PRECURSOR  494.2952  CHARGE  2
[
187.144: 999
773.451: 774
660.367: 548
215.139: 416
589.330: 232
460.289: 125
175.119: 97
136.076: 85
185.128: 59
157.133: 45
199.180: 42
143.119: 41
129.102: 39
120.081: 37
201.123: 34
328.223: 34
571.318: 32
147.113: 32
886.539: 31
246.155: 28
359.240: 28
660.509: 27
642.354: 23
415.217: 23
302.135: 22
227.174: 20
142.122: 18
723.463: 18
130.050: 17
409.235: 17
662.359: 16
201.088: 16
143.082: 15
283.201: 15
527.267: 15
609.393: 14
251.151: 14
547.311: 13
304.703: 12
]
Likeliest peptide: TLLAQ[Deamidated]TLAR (prob. 99%)
PTMs: deamidation on Q5 | Chemical formula: C43H78N12O14 | Explained intensity: 88% | Protein match: ATP-dependent Clp protease ATP-binding subunit ClpX (clpX, Q5ZUE0) | Neutral mass: 986.576 Da
Assigned peaks: 157.13 internal-LA-CO, 175.12 y1, 185.13 internal-LA, 187.14 a2, 199.18 internal-LL-CO, 201.09 internal-AQ[Deamidated], 215.14 b2, 227.17 internal-LL, 246.16 y2, 302.14 internal-AQ[Deamidated]T, 328.22 b3, 359.24 y3, 415.22 internal-LAQ[Deamidated]T, 460.29 y4, 571.32 y5-H2O, 589.33 y5, 642.35 y6-H2O, 660.37 y6, 773.45 y7, 886.54 y8

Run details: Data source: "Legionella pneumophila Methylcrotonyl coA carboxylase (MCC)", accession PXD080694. The study's record names Legionella pneumophila subsp. pneumophila and Legionella pneumophila subsp. pneumophila str. Philadelphia 1. Sample conditions: strain: Philadelphia 1 (ATCC 33152); extract: StrepXT affinity purification, SDS-PAGE gel band. The digesting enzyme was trypsin. Source instrument: Orbitrap Exploris 240.